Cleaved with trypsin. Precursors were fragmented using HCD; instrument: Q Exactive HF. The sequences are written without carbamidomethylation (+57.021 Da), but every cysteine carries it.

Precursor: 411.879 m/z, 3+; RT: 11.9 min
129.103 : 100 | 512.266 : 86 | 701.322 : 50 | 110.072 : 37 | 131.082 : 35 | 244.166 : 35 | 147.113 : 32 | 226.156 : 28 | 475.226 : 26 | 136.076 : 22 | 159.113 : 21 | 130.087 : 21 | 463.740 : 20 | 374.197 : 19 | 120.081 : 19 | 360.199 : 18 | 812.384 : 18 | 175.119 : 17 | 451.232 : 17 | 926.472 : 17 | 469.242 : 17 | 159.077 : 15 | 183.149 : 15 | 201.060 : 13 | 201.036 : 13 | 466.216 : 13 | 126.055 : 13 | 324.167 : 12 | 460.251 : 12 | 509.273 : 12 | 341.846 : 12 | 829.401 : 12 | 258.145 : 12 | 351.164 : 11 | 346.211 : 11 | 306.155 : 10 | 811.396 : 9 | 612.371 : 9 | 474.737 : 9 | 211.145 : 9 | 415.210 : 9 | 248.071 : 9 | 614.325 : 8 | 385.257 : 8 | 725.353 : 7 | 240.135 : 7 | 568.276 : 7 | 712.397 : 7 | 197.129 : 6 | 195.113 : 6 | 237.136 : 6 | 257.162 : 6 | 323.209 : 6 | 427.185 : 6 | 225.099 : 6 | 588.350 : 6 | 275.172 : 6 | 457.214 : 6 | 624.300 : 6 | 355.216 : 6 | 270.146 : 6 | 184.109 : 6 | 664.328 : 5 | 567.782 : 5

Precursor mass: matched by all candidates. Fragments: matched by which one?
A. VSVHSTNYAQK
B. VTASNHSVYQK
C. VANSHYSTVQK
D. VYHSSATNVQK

VSVHSTNYAQK, listed as A. Matched b and y ion counts: 8 for A, 3 for B, 3 for C and 4 for D.

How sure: 0.99
Marked peaks: immonium H at 110.072, y1-18 at 129.103, y1-17 at 130.087, immonium Y at 136.076, y1 at 147.113, a2 at 159.113, y2-18 at 257.162, y2-17 at 258.145, y2 at 275.172, int. SVH-18 at 306.155, int. SVH at 324.167, y3 at 346.211, y8-17^2 at 466.216, y8^2 at 474.737, y4 at 509.273, y10^2 at 567.782, b7 at 725.353, y7 at 811.396